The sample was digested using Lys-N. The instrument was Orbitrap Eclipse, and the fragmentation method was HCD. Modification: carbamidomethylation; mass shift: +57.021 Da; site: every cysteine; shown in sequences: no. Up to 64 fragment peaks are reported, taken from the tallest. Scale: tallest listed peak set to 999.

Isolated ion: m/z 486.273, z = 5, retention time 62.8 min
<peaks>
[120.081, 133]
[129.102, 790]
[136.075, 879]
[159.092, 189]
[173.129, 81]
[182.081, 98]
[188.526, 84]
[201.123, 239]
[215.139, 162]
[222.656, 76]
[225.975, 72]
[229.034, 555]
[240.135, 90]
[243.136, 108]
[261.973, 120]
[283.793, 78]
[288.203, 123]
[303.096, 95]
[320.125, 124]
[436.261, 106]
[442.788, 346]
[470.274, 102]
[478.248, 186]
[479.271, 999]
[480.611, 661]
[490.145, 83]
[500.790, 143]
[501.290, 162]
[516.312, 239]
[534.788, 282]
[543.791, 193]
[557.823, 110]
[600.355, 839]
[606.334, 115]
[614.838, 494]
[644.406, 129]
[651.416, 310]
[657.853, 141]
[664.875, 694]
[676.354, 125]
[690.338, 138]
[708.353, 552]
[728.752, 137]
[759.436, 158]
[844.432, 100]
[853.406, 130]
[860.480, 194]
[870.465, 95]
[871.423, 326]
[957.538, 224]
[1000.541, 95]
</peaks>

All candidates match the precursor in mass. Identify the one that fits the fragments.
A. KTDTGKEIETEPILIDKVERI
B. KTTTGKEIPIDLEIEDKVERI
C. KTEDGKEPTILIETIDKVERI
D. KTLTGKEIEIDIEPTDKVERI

D

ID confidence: confident
Ion assignments:
479.271	y8++
614.838	b11++
534.788	y9-H2O++
516.312	y4
957.538	y8
860.480	y7
543.791	y9++
501.290	b9++ isotope
759.436	y6
500.790	b9++
657.853	y11++
644.406	y5
288.203	y2
606.334	b11-NH3++
436.261	b8++
470.274	y8-H2O++